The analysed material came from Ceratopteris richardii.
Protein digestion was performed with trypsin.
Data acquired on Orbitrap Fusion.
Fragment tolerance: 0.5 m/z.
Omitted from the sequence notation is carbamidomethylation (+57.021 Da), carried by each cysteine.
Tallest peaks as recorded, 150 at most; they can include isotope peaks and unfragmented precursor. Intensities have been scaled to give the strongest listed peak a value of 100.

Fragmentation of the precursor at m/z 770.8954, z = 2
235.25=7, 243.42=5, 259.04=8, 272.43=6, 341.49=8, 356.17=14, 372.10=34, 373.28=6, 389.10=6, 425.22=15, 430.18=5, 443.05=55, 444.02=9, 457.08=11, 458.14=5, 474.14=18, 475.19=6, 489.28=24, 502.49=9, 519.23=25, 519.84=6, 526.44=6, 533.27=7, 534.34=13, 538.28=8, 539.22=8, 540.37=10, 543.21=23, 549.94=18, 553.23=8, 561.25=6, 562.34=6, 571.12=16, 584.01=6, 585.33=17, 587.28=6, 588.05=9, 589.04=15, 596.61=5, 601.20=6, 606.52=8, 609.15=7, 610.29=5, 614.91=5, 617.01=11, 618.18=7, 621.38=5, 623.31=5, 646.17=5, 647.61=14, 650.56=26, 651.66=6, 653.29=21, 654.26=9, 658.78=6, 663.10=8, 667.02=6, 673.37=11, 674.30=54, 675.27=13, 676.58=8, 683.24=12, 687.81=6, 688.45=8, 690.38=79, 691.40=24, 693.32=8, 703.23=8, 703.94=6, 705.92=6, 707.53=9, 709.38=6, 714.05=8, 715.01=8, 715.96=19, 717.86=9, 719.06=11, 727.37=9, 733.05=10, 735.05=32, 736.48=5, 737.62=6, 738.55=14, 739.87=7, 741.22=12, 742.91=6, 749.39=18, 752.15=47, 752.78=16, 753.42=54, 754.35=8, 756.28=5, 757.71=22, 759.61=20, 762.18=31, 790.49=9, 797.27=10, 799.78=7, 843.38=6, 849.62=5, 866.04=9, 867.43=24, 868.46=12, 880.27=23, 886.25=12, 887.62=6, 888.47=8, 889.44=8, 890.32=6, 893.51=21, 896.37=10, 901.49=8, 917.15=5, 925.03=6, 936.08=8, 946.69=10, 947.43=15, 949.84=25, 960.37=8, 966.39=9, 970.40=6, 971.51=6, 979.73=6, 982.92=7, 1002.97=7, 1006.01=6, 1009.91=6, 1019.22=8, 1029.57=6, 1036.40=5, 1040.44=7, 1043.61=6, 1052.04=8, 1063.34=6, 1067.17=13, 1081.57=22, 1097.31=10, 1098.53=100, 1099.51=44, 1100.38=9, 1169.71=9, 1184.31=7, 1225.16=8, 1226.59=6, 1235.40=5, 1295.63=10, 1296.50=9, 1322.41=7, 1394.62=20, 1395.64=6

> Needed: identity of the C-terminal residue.
The residue is lysine (K).

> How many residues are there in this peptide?
It has 14 residues.

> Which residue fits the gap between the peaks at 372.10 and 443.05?
Observed 70.95, residue mass 71.04, matched to alanine (A).

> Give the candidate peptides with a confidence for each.
(ac)-AEEAPLLTGQNEVK
Posterior probability: 99%

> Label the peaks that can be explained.
1098.53: y10 | 443.05: b4 | 674.30: y6 | 1099.51: y10+i | 372.10: b3 | 762.18: precursor-H2O²⁺ | 489.28: y4 | 867.43: b8 | 1081.57: y10-NH3 | 653.29: b6 | 1394.62: b13 | 549.94: y10²⁺ | 585.33: y11²⁺ | 425.22: b4-H2O | 675.27: y6+i | 868.46: b8+i | 1295.63: b12 | 1169.71: y11 | 1296.50: b12+i | 654.26: b6+i | 444.02: b4+i | 888.47: y8 | 1395.64: b13+i | 373.28: b3+i